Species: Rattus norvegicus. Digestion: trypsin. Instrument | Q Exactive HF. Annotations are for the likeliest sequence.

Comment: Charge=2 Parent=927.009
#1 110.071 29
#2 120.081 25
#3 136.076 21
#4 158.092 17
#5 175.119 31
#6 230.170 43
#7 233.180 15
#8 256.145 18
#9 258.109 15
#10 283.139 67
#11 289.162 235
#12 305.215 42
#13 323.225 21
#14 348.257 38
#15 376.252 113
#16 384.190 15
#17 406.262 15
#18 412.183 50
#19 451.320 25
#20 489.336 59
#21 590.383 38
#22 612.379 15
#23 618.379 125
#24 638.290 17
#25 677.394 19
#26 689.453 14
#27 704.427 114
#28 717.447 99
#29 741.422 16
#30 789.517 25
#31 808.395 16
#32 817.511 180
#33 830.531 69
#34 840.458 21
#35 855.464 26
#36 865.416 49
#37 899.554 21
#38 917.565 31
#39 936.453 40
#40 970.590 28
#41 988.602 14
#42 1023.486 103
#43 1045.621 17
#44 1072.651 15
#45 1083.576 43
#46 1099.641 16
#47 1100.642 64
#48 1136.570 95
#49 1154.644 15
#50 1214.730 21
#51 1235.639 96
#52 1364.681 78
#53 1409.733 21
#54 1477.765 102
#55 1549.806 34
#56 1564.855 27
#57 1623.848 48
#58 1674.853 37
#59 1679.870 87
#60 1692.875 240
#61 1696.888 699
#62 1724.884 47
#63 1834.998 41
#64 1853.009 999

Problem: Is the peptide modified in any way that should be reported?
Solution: Yes. To be listed: a TMTpro tag on the N-terminus.

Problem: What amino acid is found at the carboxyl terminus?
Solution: Arginine, written R.

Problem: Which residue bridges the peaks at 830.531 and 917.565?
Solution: The gap is 87.034, which matches serine (S), residue mass 87.032.

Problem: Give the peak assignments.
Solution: y1 175.119, y3 289.162, y6 638.290, y8 808.395, y9 865.416, y10 936.453, y11 1023.486, y12 1136.570, y13 1235.639, y14 1364.681, y15 1477.765, b1 376.252, b2 489.336, b3 618.379, b4 717.447, b5 830.531, b6 917.565, b7 988.602, b8 1045.621, b13 1564.855, y1-NH3 158.092, b6-H2O 899.554, b7-H2O 970.590, a1 348.257, a3 590.383, a4 689.453, p 1853.009, imm. F 120.081, tag ion 305.215

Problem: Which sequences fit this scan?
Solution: [TMTpro]-ALEVLSAGGLFSDGGR
Est. probability: 0.99